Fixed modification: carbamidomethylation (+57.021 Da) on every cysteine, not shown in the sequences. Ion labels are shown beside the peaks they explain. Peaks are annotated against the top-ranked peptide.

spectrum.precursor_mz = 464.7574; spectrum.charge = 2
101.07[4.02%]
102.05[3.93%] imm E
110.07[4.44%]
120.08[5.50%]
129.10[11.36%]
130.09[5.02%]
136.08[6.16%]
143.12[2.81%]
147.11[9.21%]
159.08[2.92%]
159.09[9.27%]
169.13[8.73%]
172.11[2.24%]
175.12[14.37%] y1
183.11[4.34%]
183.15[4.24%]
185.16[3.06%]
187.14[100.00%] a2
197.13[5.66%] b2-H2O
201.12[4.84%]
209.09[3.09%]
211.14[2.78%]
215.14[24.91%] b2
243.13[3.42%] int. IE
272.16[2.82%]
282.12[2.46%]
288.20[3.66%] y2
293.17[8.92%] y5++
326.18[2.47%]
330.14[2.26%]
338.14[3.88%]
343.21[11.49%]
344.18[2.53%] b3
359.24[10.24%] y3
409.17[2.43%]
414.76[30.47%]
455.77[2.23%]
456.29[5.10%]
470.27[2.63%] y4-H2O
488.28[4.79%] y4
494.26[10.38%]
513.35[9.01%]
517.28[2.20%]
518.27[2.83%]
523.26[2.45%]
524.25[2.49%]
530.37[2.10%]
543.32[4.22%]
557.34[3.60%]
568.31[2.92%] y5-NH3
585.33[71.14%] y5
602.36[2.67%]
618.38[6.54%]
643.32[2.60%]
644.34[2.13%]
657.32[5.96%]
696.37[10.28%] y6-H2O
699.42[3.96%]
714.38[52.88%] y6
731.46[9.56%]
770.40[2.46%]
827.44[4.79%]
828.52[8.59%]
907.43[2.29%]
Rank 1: TIEPEALR
Match confidence: secure, 99%
Runners-up: none close
Modified residues: none; Bond coverage: 6 of 7; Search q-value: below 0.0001; Protein's organism: Homo sapiens; Observed mass: 927.500 Da

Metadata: The sample was obtained from Homo sapiens. Recorded for this sample: material: retinal pigment epithelium, organelle-enriched fraction; clinical group: no AMD (Minnesota Grading System stage 1). Digestion protease: trypsin. The instrument was Orbitrap Fusion Lumos.